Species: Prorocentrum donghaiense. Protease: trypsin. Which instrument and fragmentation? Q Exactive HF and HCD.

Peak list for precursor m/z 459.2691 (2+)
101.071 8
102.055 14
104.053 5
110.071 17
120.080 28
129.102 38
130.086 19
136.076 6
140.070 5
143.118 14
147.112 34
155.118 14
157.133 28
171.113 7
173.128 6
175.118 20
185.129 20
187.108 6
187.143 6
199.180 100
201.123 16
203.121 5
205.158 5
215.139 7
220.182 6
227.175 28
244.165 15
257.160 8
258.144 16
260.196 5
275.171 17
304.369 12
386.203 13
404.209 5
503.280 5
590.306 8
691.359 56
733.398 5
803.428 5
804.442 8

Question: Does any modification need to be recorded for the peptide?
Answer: None to report.

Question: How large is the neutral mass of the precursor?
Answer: The value is 916.524 Da, the product of (m/z − 1.00728) and 2.

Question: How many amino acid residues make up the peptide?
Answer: Number of residues: 8.

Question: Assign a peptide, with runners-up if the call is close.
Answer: IITSVEQK
Confidence in the match: 99%
Other candidates: none

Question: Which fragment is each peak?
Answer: 147.112 is y1 | 275.171 is y2 | 404.209 is y3 | 503.280 is y4 | 590.306 is y5 | 691.359 is y6 | 804.442 is y7 | 227.175 is b2 | 129.102 is y1-H2O | 130.086 is y1-NH3 | 257.160 is y2-H2O | 258.144 is y2-NH3 | 386.203 is y3-H2O | 199.180 is a2 | 187.108 is int(SV) | 187.143 is int(IT-CO) | 215.139 is int(IT) | 101.071 is imm(Q) | 102.055 is imm(E)